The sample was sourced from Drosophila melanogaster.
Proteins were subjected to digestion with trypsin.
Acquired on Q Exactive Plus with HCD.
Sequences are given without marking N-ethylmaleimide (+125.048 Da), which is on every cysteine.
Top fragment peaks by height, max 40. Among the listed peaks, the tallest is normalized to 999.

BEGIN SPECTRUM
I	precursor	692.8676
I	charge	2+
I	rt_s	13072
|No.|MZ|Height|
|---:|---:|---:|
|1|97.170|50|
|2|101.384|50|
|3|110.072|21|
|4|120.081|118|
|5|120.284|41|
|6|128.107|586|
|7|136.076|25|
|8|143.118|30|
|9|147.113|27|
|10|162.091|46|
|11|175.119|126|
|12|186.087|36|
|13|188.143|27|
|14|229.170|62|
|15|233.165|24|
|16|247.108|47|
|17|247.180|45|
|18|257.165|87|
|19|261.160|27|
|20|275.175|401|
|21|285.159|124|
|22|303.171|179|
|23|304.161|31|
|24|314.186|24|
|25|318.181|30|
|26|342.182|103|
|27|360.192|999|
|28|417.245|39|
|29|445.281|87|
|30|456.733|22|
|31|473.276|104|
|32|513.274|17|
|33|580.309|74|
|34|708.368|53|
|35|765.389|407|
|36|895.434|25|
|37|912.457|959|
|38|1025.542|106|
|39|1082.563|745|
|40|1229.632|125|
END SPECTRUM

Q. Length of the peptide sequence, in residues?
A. It has 11 residues.

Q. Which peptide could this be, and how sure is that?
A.
1. [Acetyl]-IFGIFGQYLER [85%]

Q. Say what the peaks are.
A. 120.081 [immonium F], 128.107 [a1], 136.076 [immonium Y], 175.119 [y1], 186.087 [internal GQ], 233.165 [internal IF-CO], 261.160 [internal IF], 275.175 [a2], 285.159 [b2-H2O], 303.171 [b2], 304.161 [y2], 318.181 [internal FGI], 342.182 [b3-H2O], 360.192 [b3], 417.245 [y3], 445.281 [a4], 456.733 [y7++], 473.276 [b4], 513.274 [y8++], 580.309 [y4], 708.368 [y5], 765.389 [y6], 895.434 [y7-NH3], 912.457 [y7], 1025.542 [y8], 1082.563 [y9], 1229.632 [y10]

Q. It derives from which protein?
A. Exportin-2 (Cse1, Q9XZU1), residues 404 to 414.

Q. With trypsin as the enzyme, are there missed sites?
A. Missed sites: 0.

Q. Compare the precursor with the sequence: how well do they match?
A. Theoretical m/z = 692.8666, thus error = +1.4 ppm.

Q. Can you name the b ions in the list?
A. b2, b3 and b4.